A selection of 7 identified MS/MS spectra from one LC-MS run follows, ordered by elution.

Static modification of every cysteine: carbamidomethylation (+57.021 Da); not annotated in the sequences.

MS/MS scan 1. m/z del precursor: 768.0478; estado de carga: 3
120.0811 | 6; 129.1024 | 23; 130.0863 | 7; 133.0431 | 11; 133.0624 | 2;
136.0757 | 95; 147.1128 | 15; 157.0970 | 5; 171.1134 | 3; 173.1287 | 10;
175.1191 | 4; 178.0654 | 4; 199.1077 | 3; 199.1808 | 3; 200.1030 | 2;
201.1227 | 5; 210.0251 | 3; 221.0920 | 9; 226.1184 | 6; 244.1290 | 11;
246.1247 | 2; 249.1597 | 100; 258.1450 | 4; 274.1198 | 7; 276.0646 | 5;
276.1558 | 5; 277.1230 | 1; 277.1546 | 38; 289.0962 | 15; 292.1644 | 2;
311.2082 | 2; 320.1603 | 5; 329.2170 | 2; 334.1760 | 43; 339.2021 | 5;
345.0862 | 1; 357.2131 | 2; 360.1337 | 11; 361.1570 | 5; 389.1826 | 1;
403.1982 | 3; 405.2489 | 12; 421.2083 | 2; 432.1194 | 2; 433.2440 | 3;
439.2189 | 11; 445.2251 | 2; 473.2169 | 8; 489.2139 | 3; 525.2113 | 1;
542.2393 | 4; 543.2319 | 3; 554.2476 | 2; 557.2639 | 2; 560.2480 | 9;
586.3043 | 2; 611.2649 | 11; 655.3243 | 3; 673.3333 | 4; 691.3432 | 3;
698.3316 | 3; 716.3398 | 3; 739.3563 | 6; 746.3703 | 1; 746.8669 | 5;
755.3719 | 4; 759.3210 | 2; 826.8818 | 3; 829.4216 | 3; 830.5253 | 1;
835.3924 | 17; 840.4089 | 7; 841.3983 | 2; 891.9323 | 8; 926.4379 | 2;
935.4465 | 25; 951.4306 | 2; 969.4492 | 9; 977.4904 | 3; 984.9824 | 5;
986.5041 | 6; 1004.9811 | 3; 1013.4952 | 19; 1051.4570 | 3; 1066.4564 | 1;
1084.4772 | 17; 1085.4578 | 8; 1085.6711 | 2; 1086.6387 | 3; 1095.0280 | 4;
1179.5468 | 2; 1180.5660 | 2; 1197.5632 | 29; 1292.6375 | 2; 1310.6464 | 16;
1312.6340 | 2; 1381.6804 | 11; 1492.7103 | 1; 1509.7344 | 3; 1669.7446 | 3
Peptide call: LYGVSLCQAILDETKGDYEK, probability 0.99
Molecular formula: C101H160N24O35S
Bonds covered: 19 of 19
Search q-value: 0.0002
Protein: Annexin (ANXA1, A0ABI7YAP7)
Taxon: Felis catus
Annotated peaks: y1 147.1128, y2 276.1558, y3 439.2189, y4 554.2476, y5 611.2649, y6 739.3563, y7 840.4089, y8 969.4492, y9 1084.4772, y10 1197.5632, y11 1310.6464, y12 1381.6804, y12^2 691.3432, y13 1509.7344, y13^2 755.3719, y14^2 835.3924, y15^2 891.9323, y16^2 935.4465, y17^2 984.9824, y18^2 1013.4952, y19^2 1095.0280, b2 277.1546, b3 334.1760, b4 433.2440, y1-H2O 129.1024, y1-NH3 130.0863, y2-H2O 258.1450, y3-H2O 421.2083, y8-H2O 951.4306, y9-H2O 1066.4564, y10-H2O 1179.5468, y11-H2O 1292.6375, y13-NH3 1492.7103, y13-H2O^2 746.3703, y13-NH3^2 746.8669, y14-NH3^2 826.8818, y16-H2O^2 926.4379, b18-H2O^2 1004.9811, a2 249.1597, a4 405.2489, internal GV 157.0970, internal SL-CO 173.1287, internal QA 200.1030, internal SL 201.1227, internal YG 221.0920, internal GVS-H2O 226.1184, internal GVS 244.1290, internal LC-CO 246.1247, internal LC 274.1198, internal CQ 289.0962, internal YGV 320.1603, internal GVSL 357.2131, internal CQA 360.1337, internal LCQA 473.2169, internal SLCQ 489.2139, Imm-C(cam) 133.0431, Imm-Y 136.0757

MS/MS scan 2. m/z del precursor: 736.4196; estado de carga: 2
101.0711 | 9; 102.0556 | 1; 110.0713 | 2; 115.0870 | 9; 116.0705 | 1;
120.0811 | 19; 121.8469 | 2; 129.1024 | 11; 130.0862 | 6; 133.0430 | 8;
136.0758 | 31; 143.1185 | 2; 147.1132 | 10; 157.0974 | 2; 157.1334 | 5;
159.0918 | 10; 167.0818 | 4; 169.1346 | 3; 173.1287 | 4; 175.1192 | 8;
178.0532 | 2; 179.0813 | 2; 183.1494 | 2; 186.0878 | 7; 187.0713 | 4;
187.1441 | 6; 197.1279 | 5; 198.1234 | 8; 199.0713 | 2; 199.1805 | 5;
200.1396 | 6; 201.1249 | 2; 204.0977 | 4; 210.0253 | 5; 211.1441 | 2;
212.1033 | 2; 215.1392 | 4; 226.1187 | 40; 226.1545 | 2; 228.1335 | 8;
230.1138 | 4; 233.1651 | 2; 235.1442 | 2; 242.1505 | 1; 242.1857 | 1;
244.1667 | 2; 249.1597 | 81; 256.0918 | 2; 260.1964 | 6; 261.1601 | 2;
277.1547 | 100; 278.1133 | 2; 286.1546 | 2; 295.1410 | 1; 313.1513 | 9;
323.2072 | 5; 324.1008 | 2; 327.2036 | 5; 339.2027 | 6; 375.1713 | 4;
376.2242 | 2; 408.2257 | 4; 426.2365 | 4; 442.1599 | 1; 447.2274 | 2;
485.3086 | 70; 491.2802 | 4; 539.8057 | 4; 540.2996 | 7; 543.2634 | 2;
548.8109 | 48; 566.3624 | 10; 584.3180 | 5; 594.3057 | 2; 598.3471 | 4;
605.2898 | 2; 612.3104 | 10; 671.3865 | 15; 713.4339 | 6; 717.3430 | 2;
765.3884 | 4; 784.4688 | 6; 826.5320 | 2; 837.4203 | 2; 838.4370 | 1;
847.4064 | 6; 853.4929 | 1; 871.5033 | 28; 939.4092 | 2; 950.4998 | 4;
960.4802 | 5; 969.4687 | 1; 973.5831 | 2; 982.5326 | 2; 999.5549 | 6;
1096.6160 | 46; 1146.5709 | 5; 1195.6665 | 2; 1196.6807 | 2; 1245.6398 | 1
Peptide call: LYVPQSLWPQIK, probability 0.99
Molecular formula: C72H110N16O17
Bonds covered: 9 of 11
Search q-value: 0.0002
Protein: Multifunctional fusion protein (ALDH4A1, A0ABI7YPM2)
Taxon: Felis catus
Annotated peaks: y1 147.1132, y2 260.1964, y4 485.3086, y5 671.3865, y6 784.4688, y7 871.5033, y8 999.5549, y9 1096.6160, y9^2 548.8109, y10^2 598.3471, b2 277.1547, b3 376.2242, y1-H2O 129.1024, y1-NH3 130.0862, y2-H2O 242.1857, y7-H2O 853.4929, y8-NH3 982.5326, y8-H2O^2 491.2802, y9-H2O^2 539.8057, y9-NH3^2 540.2996, a2 249.1597, internal VP-CO 169.1346, internal SL-CO 173.1287, internal VP 197.1279, internal PQ-CO 198.1234, internal SL 201.1249, internal PQ 226.1187, internal QI 242.1505, internal PQS-H2O 295.1410, internal PQS 313.1513, internal PQI 339.2027, internal PQSL 426.2365, internal PQSLW 612.3104, Imm-Q 101.0711, Imm-Y 136.0758, Imm-W 159.0918
Looks chimeric with: CPPPEMLGGPSIFIFPPKPK (3+, m/z 737.06): y2 244.1667, y5 566.3624, y6 713.4339, b9 939.4092, y8 973.5831

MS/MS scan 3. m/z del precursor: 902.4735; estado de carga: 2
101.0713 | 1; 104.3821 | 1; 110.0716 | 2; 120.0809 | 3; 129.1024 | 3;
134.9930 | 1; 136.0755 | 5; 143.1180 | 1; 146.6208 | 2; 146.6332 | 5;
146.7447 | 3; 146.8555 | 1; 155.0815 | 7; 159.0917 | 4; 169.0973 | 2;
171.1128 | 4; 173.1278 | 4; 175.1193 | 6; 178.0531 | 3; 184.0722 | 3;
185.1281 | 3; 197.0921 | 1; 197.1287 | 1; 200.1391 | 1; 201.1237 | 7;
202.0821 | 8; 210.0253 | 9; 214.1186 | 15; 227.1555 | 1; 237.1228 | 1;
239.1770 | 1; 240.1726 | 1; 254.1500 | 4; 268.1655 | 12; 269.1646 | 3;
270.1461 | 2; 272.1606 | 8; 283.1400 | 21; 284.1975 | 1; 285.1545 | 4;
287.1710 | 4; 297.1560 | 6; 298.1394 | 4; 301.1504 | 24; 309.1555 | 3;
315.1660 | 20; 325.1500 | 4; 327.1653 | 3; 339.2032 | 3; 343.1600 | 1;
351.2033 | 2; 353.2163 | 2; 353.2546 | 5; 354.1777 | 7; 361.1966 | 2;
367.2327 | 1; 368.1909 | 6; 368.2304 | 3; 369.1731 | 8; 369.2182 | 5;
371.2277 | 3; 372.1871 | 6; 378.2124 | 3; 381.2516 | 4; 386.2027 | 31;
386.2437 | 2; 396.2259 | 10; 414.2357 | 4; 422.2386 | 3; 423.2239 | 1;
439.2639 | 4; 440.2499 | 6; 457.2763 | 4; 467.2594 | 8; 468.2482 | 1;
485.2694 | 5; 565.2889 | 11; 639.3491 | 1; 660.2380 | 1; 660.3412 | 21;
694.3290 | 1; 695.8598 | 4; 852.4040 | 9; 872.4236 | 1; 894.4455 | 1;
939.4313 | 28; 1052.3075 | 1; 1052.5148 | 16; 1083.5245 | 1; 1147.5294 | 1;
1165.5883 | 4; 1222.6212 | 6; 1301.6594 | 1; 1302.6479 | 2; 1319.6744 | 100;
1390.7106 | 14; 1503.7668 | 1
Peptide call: VNSLAPGLISGTEGFWR, probability 0.99
Molecular formula: C82H126N22O24
Bonds covered: 13 of 16
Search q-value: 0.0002
Protein: Peroxisomal 2,4-dienoyl-CoA reductase [(3E)-enoyl-CoA-producing] (DECR2, A0ABI7WMM6)
Taxon: Felis catus
Annotated peaks: y1 175.1193, y2 361.1966, y4 565.2889, y5 694.3290, y7 852.4040, y8 939.4313, y9 1052.5148, y10 1165.5883, y11 1222.6212, y12 1319.6744, y12^2 660.3412, y13 1390.7106, y13^2 695.8598, b2 214.1186, b3 301.1504, b4 414.2357, b5 485.2694, b7 639.3491, y12-H2O 1301.6594, y12-NH3 1302.6479, b2-NH3 197.0921, b3-H2O 283.1400, b4-H2O 396.2259, b5-H2O 467.2594, b5-NH3 468.2482, a5 457.2763, internal GL-CO 143.1180, internal PG 155.0815, internal AP 169.0973, internal GL 171.1128, internal SL-CO 173.1278, internal NS-H2O 184.0722, internal LA 185.1281, internal SL 201.1237, internal NS 202.0821, internal SLA-H2O 254.1500, internal PGL 268.1655, internal SLA 272.1606, internal GLI 284.1975, internal NSL-H2O 297.1560, internal NSL 315.1660, internal LAPG 339.2032, internal GLIS 371.2277, internal PGLI 381.2516, internal NSLA 386.2027, Imm-F 120.0809, Imm-W 159.0917

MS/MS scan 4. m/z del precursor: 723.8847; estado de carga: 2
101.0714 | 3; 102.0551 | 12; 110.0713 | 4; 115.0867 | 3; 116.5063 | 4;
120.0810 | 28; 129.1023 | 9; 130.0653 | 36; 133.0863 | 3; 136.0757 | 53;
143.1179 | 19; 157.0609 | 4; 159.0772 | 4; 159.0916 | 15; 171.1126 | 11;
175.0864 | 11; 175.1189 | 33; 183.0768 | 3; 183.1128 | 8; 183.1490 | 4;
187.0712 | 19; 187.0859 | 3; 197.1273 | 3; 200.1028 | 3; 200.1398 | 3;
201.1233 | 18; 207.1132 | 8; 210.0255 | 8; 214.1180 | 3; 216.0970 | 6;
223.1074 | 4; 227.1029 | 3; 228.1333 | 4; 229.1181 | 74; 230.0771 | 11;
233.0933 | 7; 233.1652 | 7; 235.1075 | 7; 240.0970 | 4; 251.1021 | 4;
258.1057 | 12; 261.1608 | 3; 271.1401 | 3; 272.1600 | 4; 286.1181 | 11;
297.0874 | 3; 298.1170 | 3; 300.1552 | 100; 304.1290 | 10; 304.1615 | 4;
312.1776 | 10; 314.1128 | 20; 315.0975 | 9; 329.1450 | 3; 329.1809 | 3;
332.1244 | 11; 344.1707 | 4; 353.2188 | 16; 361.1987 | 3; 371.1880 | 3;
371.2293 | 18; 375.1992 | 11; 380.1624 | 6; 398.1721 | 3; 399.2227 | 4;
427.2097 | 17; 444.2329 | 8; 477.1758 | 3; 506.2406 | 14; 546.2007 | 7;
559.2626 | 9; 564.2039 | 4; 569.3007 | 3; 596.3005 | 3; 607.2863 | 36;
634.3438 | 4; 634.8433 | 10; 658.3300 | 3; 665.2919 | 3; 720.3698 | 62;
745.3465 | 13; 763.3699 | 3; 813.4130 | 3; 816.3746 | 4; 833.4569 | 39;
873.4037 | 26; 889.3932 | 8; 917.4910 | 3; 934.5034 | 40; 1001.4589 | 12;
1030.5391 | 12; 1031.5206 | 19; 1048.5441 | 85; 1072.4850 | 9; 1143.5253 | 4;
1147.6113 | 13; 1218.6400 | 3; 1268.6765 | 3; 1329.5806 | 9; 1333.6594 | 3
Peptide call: LDAVNTLLTMAER, probability 0.99
Molecular formula: C61H107N17O21S
Bonds covered: 11 of 12
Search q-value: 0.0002
Protein: C2 domain-containing protein (MYOF, A0ABI7XJ63)
Taxon: Felis catus
Annotated peaks: y1 175.1189, y2 304.1615, y3 375.1992, y4 506.2406, y5 607.2863, y6 720.3698, y7 833.4569, y8 934.5034, y9 1048.5441, y10 1147.6113, y11 1218.6400, b2 229.1181, b3 300.1552, b4 399.2227, y9-H2O 1030.5391, y9-NH3 1031.5206, y12-H2O^2 658.3300, b6-H2O 596.3005, a2 201.1233, a3 272.1600, a4 371.2293, internal AV-CO 143.1179, internal DA-CO 159.0772, internal AV 171.1126, internal DA 187.0712, internal VN 214.1180, internal NT 216.0970, internal TM 233.0933, internal NTL 329.1809, internal MAE 332.1244, Imm-E 102.0551

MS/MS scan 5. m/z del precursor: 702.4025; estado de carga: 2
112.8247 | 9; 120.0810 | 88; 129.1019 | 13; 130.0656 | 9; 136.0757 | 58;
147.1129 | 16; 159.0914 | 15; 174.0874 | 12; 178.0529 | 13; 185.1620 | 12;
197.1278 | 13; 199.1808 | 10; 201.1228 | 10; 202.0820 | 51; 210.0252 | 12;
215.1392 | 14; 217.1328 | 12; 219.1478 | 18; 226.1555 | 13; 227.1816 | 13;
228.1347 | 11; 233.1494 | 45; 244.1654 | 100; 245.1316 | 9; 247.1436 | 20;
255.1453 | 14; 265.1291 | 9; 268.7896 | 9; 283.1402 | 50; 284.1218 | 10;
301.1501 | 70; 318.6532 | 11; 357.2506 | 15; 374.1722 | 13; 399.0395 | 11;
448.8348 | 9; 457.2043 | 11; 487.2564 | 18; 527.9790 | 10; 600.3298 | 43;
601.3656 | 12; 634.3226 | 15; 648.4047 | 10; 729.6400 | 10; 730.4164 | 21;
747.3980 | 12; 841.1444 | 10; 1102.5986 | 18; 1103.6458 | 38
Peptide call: NSVFLIEMLLPK, probability 0.99
Molecular formula: C66H110N14O17S
Bonds covered: 6 of 11
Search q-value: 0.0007
Protein: Amine oxidase (AOC1, A0ABI7XRB1)
Taxon: Felis catus
Annotated peaks: y1 147.1129, y2 244.1654, y3 357.2506, y6 730.4164, y9 1103.6458, b2 202.0820, b3 301.1501, y1-H2O 129.1019, y2-H2O 226.1555, b3-H2O 283.1402, b3-NH3 284.1218, a2 174.0874, internal VF-CO 219.1478, internal ML 245.1316, internal VF 247.1436, internal IEM 374.1722, internal LIEM 487.2564, Imm-F 120.0810

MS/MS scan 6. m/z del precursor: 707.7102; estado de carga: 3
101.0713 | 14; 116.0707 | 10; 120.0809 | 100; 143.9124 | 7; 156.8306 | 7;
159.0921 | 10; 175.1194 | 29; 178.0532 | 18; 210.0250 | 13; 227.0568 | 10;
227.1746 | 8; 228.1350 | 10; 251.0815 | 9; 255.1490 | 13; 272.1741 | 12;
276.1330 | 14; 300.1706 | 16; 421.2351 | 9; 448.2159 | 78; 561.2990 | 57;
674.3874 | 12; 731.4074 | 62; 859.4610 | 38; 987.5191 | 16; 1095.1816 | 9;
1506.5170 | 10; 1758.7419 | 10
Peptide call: WLFLNLAEFQQGLIGTDR, probability 0.90
Molecular formula: C99H149N25O27
Bonds covered: 8 of 17
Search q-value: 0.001
Protein: Acyl-coenzyme A oxidase (ACOX3, A0ABI7Z2U2)
Taxon: Felis catus
Annotated peaks: y1 175.1194, y4 448.2159, y5 561.2990, y6 674.3874, y7 731.4074, y8 859.4610, b2 300.1706, b8 987.5191, y8-H2O^2 421.2351, a2 272.1741, internal LI 227.1746, internal LN 228.1350, internal FQ 276.1330, Imm-Q 101.0713, Imm-F 120.0809, Imm-W 159.0921

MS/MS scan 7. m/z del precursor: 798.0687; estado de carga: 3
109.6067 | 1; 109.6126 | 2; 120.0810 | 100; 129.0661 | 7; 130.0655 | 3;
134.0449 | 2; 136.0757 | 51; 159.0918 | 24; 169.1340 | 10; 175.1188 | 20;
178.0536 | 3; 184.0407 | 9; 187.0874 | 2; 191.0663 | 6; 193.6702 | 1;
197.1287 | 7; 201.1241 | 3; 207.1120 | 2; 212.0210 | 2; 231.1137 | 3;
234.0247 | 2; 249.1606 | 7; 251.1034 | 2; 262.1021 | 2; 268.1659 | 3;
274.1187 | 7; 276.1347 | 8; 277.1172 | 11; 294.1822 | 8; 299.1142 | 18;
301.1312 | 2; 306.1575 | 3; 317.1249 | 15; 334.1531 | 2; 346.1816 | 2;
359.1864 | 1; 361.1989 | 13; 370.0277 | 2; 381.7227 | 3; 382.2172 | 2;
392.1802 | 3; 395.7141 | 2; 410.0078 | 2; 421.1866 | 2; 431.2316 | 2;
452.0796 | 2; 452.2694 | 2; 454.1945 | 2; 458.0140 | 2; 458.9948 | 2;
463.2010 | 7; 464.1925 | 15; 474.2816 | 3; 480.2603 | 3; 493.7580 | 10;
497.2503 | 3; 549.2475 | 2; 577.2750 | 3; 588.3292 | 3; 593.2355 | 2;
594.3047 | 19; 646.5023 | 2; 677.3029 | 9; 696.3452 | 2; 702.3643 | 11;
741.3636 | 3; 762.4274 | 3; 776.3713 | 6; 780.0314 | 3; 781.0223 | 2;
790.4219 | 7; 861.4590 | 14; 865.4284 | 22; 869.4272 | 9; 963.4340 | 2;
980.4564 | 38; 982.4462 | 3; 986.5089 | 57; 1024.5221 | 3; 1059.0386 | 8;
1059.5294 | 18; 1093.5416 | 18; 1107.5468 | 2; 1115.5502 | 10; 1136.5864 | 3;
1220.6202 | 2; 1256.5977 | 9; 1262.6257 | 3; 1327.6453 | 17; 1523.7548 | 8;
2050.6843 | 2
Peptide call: GAFPPVWNPVAYLDYNNLWR, probability 0.99
Molecular formula: C116H158N28O28
Bonds covered: 13 of 19
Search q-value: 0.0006
Protein: Amine oxidase (MAOA, A0ABI7VU70)
Taxon: Felis catus
Annotated peaks: y1 175.1188, y2 361.1989, y3 474.2816, y4 588.3292, y5 702.3643, y6 865.4284, y7 980.4564, y8 1093.5416, y9 1256.5977, y10 1327.6453, y12 1523.7548, y17^2 1059.0386, b2 129.0661, b3 276.1347, b8 869.4272, b11 1136.5864, y7-NH3 963.4340, internal PV-CO 169.1340, internal PV 197.1287, internal PVA 268.1659, internal PPV 294.1822, internal WN 301.1312, internal YLD 392.1802, internal PVAY 431.2316, internal PPVW 480.2603, internal PVWN 497.2503, internal PPVWN 594.3047, Imm-F 120.0810, Imm-Y 136.0757, Imm-W 159.0918

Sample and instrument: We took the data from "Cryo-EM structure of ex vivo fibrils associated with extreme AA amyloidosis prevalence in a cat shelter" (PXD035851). Source organism: Felis catus. AA amyloid fibrils were extracted post-mortem from the kidney of a domestic short hair cat that died of renal failure in a shelter with high AA amyloidosis prevalence. The fibril extract was analysed by cryo-EM for structure and by LC-MS/MS to identify the fibril protein (serum amyloid A). There is a single proteomics run and no comparison groups. Experimental condition: strain: domestic short hair; material: kidney; health: AA amyloidosis with renal failure; setting: animal shelter. Digestion of the proteins employed trypsin. The instrument was Q Exactive, and the fragmentation method was HCD.